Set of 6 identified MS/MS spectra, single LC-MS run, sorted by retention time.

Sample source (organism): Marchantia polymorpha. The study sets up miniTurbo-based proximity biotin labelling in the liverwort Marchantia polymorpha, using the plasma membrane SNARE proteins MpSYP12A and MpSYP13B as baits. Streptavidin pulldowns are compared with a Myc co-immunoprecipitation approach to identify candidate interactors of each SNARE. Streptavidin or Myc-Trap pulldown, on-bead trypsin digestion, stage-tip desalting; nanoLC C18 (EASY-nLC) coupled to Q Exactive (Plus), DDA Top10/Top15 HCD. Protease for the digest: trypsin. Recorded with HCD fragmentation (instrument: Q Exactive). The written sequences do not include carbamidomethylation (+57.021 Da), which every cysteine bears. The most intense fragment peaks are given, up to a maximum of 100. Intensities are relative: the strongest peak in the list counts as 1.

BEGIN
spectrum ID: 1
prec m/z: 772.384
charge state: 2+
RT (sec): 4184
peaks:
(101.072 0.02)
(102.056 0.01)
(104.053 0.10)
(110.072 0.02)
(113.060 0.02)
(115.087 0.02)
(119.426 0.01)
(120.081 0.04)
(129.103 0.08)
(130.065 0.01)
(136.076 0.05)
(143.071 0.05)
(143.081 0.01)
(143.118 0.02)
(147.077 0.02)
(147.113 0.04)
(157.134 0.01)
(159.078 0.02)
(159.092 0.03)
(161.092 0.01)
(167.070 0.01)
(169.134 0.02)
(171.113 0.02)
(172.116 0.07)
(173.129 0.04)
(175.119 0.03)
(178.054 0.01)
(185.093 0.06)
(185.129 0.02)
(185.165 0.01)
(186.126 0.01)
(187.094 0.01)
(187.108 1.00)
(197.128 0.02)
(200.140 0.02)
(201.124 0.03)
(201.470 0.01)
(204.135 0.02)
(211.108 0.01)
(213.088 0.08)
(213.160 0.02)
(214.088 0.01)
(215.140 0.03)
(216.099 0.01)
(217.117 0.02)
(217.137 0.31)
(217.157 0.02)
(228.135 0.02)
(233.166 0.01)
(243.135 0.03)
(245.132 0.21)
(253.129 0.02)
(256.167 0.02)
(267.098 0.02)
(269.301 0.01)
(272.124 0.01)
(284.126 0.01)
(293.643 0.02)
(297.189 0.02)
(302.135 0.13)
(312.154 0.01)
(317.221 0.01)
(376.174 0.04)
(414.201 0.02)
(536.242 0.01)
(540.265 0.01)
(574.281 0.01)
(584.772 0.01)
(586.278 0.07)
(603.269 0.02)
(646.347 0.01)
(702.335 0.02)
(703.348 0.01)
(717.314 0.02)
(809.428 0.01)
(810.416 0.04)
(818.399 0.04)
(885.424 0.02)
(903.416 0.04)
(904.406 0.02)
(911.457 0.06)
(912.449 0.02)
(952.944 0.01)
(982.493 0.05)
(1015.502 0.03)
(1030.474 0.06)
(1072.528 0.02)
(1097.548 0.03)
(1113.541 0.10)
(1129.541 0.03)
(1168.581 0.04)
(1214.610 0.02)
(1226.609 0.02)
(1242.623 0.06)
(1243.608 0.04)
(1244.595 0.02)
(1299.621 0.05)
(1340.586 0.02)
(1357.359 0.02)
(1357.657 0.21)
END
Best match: MIMATNRPDVLDPA
Confidence in the match: 0.99
Modified residues: none
Formula: C65H110N18O21S2
Intensity explained: 58%
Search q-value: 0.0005
Ion assignments:
- y2, 187.108
- a2, 217.137
- b2, 245.132
- b12, 1357.657
- y3, 302.135
- immonium M, 104.053
- int PD, 213.088
- b11, 1242.623
- b9, 1030.474
- int PD-CO, 185.093
- y12, 1299.621
- y11, 1168.581
- b3, 376.174
- b7, 818.399
- y10, 1097.548
- b10, 1129.541
- int VL, 213.160
- int VL-CO, 185.165
- int PDVLD, 540.265
- int PDV, 312.154
- y3-H2O, 284.126
- int TN, 216.099

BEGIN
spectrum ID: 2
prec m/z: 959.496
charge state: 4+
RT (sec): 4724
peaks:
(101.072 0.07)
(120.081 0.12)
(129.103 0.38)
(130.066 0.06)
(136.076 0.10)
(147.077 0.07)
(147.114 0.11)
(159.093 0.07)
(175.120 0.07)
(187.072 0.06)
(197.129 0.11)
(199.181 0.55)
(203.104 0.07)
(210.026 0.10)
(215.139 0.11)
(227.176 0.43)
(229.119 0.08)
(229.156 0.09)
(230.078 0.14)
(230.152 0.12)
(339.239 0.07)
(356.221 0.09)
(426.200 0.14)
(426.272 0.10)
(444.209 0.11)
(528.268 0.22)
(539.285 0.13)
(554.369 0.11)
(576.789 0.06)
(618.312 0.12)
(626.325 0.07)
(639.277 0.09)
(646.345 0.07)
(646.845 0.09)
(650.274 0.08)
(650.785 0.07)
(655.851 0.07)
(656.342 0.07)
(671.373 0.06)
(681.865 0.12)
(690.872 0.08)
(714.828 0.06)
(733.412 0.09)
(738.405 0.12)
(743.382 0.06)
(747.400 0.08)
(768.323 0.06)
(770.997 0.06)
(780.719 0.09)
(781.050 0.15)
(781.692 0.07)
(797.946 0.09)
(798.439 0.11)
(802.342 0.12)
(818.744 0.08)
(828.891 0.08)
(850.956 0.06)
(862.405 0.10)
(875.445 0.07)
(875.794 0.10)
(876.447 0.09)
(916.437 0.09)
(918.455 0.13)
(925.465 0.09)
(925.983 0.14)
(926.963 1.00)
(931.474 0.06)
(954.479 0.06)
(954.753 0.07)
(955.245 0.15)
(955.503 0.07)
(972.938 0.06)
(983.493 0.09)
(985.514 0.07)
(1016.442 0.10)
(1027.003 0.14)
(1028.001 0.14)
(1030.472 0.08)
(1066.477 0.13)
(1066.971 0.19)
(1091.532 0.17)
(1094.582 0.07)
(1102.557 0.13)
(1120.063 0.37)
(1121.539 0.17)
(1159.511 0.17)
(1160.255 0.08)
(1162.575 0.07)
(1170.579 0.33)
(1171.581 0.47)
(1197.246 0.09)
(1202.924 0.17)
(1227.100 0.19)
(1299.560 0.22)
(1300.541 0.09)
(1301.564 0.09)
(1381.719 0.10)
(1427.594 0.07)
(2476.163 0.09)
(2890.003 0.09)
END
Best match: LLEGDPLKIDQSALTGESLPVTKKPGDEVYSGSTCK picked at isotope +2
Confidence in the match: 0.95
Modified residues: only the fixed ones
Formula: C166H274N42O59S
Intensity explained: 61%
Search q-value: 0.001
Ion assignments:
- y17^2+, 926.963
- a2, 199.181
- b2, 227.176
- y1-H2O, 129.103
- y21^2+, 1120.063
- y22^2+, 1170.579
- b5, 528.268
- y12, 1299.560
- y23^2+, 1227.100
- y34^3+, 1202.924
- y20^2+, 1091.532
- y22^3+ 13C, 781.050
- b18-NH3^2+, 925.983
- y19^2+, 1027.003
- y31^3+, 1102.557
- b10-NH3^2+, 539.285
- y17-NH3^2+, 918.455
- b13-H2O^2+, 681.865
- y7, 802.342
- b7, 738.405
- int TK, 230.152
- y17^3+, 618.312
- int PVTKK, 554.369
- int LT, 215.139
- y1, 147.114
- int PV, 197.129
- int IDQS, 444.209
- int PVTK, 426.272
- immonium Y, 136.076
- b3, 356.221
- y22^3+, 780.719
- b15^2+, 797.946
- y18^2+, 983.493
- b18-H2O^2+, 925.465
- b12-NH3^2+, 646.845
- y6, 639.277
- b13^2+, 690.872
- y9, 1030.472
- y15^2+, 828.891
- y12^2+, 650.274
- int ID, 229.119
- b14^2+, 747.400
- b31^3+, 1094.582
- int PLK, 339.239
- p-NH3^4+, 954.753
- b12-H2O^2+, 646.345
- immonium Q, 101.072
- p-H2O^4+, 954.479
- int EG, 187.072

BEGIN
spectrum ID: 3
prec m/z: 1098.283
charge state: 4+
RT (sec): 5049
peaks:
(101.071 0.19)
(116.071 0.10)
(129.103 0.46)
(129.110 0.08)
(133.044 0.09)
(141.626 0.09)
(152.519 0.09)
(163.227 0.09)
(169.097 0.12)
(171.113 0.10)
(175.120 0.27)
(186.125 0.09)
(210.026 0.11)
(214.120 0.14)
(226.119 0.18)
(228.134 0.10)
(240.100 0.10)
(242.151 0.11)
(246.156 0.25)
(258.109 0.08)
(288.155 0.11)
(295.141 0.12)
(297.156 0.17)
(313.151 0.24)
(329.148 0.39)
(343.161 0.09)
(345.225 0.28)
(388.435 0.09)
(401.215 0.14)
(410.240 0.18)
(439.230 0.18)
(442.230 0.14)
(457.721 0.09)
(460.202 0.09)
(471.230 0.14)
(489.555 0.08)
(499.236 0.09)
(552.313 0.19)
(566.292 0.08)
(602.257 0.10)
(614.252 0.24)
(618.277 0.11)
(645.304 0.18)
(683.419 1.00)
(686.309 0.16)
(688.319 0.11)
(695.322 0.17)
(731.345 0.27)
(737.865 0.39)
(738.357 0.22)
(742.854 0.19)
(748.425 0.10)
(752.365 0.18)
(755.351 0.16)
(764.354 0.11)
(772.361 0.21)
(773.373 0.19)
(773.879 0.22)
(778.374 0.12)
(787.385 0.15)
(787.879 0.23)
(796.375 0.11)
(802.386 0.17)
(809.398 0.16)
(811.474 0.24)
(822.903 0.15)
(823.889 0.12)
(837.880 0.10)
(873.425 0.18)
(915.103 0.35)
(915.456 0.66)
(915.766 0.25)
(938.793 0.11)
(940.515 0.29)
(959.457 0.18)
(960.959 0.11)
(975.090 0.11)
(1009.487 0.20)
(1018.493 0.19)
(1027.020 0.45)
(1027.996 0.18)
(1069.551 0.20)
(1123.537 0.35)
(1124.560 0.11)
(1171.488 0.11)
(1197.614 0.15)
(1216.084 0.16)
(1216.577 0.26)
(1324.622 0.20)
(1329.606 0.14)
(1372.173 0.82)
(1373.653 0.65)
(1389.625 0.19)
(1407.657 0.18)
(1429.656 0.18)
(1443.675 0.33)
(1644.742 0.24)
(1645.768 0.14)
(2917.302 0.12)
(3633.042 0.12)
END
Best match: VNDLCGIKESDTGLAAPSQWDLVSDKQMMQEEQPLQVAR picked at isotope +3
Confidence in the match: 0.85
Runners-up: none of these [0.15]
Modified residues: only the fixed ones
Formula: C185H300N52O65S3
Intensity explained: 44%
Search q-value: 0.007
Protein's organism: Marchantia polymorpha
Ion assignments:
- y6, 683.419
- y23^2+, 1372.173
- b3, 329.148
- y23^3+, 915.103
- y8, 940.515
- y3, 345.225
- y1, 175.120
- y20^2+ 13C, 1216.577
- y2, 246.156
- y7, 811.474
- int PSQ, 313.151
- int PSQWD, 614.252
- b15^2+ 13C, 787.879
- b7, 772.361
- y9, 1069.551
- b13, 1389.625
- b14-H2O^2+, 742.854
- immonium Q, 101.071
- y16^2+, 959.457
- y24^2+, 1407.657
- b13^2+, 695.322
- b13-H2O^2+, 686.309
- b7-NH3, 755.351
- y20^2+, 1216.084
- b15^2+, 787.385
- y10, 1197.614
- b16^2+, 822.903
- b2, 214.120
- b4, 442.230
- b15-H2O^2+, 778.374
- int PSQ-H2O, 295.141
- int GLA, 242.151
- y24^3+, 938.793
- b5, 602.257
- int KESD, 460.202
- immonium C(cam), 133.044
- int NDL, 343.161
- a2, 186.125

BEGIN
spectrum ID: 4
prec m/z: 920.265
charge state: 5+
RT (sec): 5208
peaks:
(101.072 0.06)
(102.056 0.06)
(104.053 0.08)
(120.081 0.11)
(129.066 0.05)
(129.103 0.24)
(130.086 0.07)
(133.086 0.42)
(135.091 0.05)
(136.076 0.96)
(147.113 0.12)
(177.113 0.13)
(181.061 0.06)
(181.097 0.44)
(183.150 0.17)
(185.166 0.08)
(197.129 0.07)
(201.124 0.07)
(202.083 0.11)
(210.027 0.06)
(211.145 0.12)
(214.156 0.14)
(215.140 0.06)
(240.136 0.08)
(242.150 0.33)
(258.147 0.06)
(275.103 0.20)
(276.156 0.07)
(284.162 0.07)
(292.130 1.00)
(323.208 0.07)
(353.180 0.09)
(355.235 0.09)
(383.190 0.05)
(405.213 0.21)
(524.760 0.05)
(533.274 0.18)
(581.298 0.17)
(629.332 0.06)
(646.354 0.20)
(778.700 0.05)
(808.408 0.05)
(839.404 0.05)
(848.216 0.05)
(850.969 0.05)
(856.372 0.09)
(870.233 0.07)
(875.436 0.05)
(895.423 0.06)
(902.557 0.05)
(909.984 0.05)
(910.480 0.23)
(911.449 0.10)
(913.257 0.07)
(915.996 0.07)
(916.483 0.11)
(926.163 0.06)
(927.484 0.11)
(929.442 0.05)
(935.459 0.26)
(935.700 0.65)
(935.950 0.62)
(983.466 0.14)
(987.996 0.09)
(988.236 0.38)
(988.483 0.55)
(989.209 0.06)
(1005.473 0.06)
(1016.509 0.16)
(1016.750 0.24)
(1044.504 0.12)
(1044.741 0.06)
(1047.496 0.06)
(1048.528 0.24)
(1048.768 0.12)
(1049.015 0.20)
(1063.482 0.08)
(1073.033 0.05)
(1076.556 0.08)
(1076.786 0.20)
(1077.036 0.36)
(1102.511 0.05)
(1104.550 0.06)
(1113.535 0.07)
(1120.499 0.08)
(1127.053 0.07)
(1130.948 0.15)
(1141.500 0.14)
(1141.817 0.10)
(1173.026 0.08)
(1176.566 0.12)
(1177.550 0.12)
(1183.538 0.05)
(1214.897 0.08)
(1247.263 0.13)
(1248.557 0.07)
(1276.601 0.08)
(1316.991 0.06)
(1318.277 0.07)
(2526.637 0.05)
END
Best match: YQIQIPLPPKIDSSVTMMTVEEKPDVTYNDIGGCKEQIEK picked at isotope +3
Confidence in the match: 0.90
Modified residues: only the fixed ones
Formula: C201H325N49O67S3
Intensity explained: 33%
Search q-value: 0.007
Protein's organism: Marchantia polymorpha
Ion assignments:
- b2, 292.130
- immonium Y, 136.076
- y1-H2O, 129.103
- y9, 1048.528
- b3, 405.213
- b5, 646.354
- b2-NH3, 275.103
- b4, 533.274
- y10^2+, 581.298
- y17^2+, 983.466
- y1, 147.113
- y20^2+, 1176.566
- int IQI, 355.235
- y28^3+, 1063.482
- immonium M, 104.053
- y11, 1276.601
- y1-NH3, 130.086
- int PPK, 323.208
- y2, 276.156
- b35^3+, 1316.991
- y18^2+, 1047.496
- b5-NH3, 629.332
- immonium Q, 101.072
- immonium E, 102.056
- y26^3+, 1005.473
- y2-H2O, 258.147
- y9^2+, 524.760

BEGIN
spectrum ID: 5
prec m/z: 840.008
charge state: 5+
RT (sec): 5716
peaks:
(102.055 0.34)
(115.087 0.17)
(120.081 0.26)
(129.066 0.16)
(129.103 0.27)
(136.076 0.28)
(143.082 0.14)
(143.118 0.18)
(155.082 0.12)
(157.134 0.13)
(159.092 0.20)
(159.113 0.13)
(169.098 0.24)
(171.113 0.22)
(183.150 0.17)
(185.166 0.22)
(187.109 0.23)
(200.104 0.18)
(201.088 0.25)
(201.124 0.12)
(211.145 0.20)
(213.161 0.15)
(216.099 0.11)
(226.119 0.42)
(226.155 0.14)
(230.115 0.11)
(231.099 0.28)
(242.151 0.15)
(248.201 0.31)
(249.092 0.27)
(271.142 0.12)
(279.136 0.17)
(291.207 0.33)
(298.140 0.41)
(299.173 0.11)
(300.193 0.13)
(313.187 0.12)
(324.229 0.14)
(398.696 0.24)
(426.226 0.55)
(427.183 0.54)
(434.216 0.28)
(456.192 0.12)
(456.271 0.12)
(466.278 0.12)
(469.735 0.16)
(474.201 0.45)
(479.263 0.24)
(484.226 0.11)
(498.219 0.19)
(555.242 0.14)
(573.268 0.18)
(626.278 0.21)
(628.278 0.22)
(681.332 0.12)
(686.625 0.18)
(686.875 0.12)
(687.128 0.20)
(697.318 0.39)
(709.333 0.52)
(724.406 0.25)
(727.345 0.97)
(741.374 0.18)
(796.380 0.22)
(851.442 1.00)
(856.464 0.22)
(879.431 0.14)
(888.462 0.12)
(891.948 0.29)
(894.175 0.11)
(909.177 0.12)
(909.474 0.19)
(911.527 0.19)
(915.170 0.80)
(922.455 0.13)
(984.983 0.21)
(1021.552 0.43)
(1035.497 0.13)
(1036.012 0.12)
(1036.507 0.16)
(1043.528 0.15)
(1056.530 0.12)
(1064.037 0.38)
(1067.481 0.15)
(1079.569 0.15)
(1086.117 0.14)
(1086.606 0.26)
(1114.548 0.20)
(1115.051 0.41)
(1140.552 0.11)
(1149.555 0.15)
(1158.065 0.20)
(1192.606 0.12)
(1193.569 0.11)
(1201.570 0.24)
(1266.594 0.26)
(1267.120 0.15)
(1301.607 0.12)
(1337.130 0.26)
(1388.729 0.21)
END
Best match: M[Oxidation]TPQPGVPAEEAGAAVAAESSTGTWTTVWTDGLTNLDRYK picked at isotope +1
Confidence in the match: 0.90
Modified residues: oxidation on M1
Formula: C182H280N48O64S
Intensity explained: 38%
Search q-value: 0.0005
Protein's organism: Marchantia polymorpha
Ion assignments:
- b7, 727.345
- int PAEE, 427.183
- b7-H2O, 709.333
- b4, 474.201
- int PAE, 298.140
- y19^2+ 13C, 1115.051
- y18^2+, 1064.037
- immonium E, 102.055
- y15^2+, 891.948
- immonium Y, 136.076
- y1-H2O, 129.103
- b2, 249.092
- y24^2+, 1337.130
- int PQPGV, 479.263
- y21^2+, 1201.570
- b6, 628.278
- y16^2+, 984.983
- immonium W, 159.092
- y19^2+, 1114.548
- y20^2+, 1158.065
- int PAEEA, 498.219
- y7, 909.474
- y12^2+, 741.374
- int AGA, 200.104
- y20-NH3^2+, 1149.555
- y9, 1079.569
- int AAV, 242.151
- int PAEEAG, 555.242
- y3, 466.278
- b4-H2O, 456.192
- y23^2+, 1301.607
- int AAVA, 313.187

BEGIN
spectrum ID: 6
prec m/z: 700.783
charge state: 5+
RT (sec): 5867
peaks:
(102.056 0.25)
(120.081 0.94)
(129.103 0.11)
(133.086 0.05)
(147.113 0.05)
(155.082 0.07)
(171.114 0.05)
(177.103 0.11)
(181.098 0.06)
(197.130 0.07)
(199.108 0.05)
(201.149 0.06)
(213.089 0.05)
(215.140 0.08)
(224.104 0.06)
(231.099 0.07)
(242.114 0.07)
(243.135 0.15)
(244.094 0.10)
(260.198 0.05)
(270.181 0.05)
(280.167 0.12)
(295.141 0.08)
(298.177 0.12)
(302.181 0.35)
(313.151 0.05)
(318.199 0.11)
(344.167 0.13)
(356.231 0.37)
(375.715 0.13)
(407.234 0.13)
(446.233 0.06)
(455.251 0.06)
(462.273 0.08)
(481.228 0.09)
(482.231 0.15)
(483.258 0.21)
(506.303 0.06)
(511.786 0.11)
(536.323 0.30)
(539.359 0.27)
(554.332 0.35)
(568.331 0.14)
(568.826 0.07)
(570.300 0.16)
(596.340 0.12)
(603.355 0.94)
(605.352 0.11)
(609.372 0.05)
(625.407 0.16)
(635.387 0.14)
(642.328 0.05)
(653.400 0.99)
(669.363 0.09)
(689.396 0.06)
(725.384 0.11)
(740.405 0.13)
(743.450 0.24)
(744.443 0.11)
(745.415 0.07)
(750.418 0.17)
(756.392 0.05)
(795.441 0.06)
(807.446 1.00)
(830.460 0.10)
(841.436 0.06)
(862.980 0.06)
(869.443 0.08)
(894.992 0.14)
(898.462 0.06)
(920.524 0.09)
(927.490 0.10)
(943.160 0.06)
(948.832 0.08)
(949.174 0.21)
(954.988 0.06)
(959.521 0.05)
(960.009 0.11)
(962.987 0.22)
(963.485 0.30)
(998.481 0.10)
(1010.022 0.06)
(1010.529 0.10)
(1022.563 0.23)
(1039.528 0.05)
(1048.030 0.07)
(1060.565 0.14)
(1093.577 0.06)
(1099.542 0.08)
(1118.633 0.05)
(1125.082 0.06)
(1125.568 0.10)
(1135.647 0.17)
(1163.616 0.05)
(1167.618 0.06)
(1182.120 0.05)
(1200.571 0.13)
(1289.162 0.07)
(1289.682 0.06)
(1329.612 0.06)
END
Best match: KAGVPTVPGSAGLIETTEEAVRVANEIGFPVM[Oxidation]IK picked at isotope +3
Confidence in the match: 0.99
Modified residues: oxidation on M32
Formula: C155H258N40O49S
Intensity explained: 74%
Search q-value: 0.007
Protein's organism: Marchantia polymorpha
Ion assignments:
- y7, 807.446
- b7, 653.400
- immonium F, 120.081
- y5, 603.355
- b4, 356.231
- y5^2+, 302.181
- b6, 554.332
- b6-H2O, 536.323
- y5-CH4SO, 539.359
- immonium E, 102.056
- y7-CH4SO, 743.450
- b12, 1022.563
- y27^3+ 13C, 949.174
- int PGSAGL, 483.258
- y6, 750.418
- b13, 1135.647
- a7, 625.407
- int IE, 243.135
- y19^2+, 1060.565
- b13^2+, 568.331
- y16^2+, 894.992
- b7-H2O, 635.387
- y3, 407.234
- y6^2+, 375.715
- int PVM[Oxidation], 344.167
- int VPT, 298.177
- int VPT-H2O, 280.167
- b12^2+, 511.786
- y1-H2O, 129.103
- b7-H2O^2+, 318.199
- int NE, 244.094
- y15^2+, 830.460
- y18^2+ 13C, 1010.529
- y8, 920.524
- int IE-CO, 215.140
- y27^3+, 948.832
- int VP, 197.130
- int ET, 231.099
- int PG, 155.082
- int PGS, 242.114
- y13^2+, 745.415
- y20^2+, 1125.082
- b20^2+, 954.988
- int PT-H2O, 181.098
- y18^2+, 1010.022
- y4, 506.303
- int PGS-H2O, 224.104
- b15^2+, 689.396
- y10, 1163.616
- int GL, 171.114
- int ET-H2O, 213.089
- y17^2+, 959.521
- y5-CH4SO^2+, 270.181
- int PGSA, 313.151
- b13-NH3, 1118.633
- y2, 260.198
- int PT, 199.108
- y1, 147.113